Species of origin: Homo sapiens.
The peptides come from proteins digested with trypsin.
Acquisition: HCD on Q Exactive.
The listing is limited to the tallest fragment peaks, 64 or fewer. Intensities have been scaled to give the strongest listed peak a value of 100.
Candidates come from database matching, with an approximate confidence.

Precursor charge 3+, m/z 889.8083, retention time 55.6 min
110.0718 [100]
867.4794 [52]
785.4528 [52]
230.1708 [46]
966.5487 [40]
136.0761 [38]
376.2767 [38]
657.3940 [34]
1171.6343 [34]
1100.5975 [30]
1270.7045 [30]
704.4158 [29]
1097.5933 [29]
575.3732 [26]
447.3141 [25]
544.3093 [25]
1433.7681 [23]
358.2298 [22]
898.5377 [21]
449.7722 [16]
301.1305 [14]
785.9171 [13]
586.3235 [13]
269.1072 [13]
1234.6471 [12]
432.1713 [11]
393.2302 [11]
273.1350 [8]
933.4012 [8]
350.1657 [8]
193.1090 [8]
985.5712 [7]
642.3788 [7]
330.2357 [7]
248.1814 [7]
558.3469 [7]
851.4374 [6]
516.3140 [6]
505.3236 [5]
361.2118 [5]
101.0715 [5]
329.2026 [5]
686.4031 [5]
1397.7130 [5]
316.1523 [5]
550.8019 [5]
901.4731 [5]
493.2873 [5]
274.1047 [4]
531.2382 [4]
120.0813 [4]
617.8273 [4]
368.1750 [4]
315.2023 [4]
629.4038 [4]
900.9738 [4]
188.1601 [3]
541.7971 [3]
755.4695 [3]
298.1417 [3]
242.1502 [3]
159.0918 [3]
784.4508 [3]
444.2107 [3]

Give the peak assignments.
y1	376.2767
y2	447.3141
y3	575.3732
y4	704.4158
y5	867.4794
y6	966.5487
y7	1097.5933
y8	1234.6471
y8++	617.8273
y9	1397.7130
b1	358.2298
b2	544.3093
b3	657.3940
b4	785.4528
b5	898.5377
b6	985.5712
b7	1100.5975
b8	1171.6343
b9	1270.7045
b10	1433.7681
b11++	785.9171
b12++	851.4374
b13++	900.9738
y3-NH3	558.3469
y4-H2O	686.4031
a1	330.2357
a2	516.3140
a3	629.4038
internal-IQ	242.1502
internal-HM	269.1072
internal-YH-CO	273.1350
internal-SDA	274.1047
internal-ISD-H2O	298.1417
internal-YH	301.1305
internal-ISD	316.1523
internal-HMV	368.1750
internal-YHM	432.1713
internal-QISD	444.2107
internal-VYHM	531.2382
imm. Q	101.0715
imm. H	110.0718
imm. Y	136.0761
imm. W	159.0918
intact tag	230.1708
b13++ 13C	901.4731

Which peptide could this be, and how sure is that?
1. (+229.16)-QWIQISDAVYHMVYEQAK(+229.16) [99%]

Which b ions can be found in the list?
b1, b2, b3, b4, b5, b6, b7, b8, b9, b10, b11, b12 and b13.